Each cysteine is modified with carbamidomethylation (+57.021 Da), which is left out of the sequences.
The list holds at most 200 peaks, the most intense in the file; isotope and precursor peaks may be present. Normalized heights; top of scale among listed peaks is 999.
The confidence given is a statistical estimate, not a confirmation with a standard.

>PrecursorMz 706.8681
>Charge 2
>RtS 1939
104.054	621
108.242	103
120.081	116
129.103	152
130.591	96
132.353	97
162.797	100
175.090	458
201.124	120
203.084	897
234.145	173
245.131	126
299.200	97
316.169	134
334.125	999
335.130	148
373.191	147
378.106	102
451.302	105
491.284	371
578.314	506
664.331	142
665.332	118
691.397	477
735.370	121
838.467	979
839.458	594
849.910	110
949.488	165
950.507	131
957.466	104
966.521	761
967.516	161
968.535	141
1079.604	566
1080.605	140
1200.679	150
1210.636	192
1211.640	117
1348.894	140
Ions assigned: y2 at 234.145, y5 at 491.284, y6 at 578.314, y7 at 691.397, y8 at 838.467, y9 at 966.521, y10 at 1079.604, y11 at 1210.636, b2 at 203.084, b3 at 334.125, y1-H2O at 129.103, a2 at 175.090, internal IS at 201.124, internal ML at 245.131, internal AML at 316.169, internal MLQ at 373.191, immonium M at 104.054, immonium F at 120.081, b3+i at 335.130, y10+i at 1080.605, y11+i at 1211.640
Rank 1: MAMLQFISSGLSK - almost certain
Theoretical neutral mass: 1411.7203 Da; Explained intensity: 75%; Bonds covered: 8 of 12; From protein: Aconitate hydratase, mitochondrial (ACO2, Q99798); Location: 105-117

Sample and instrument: In terms of species, the sample is from Homo sapiens. Study of full-length transmembrane alpha-Klotho expression across human tissues and primary cells, using antibody methods plus targeted PRM mass spectrometry. Gel bands of 75-150 kDa were digested and analysed to detect full-length isoform-specific peptides. Recombinant human alpha-Klotho served as reference control. Sample details: method: PRM, Q Exactive, gel band 75-150 kDa. Fragmentation used: HCD.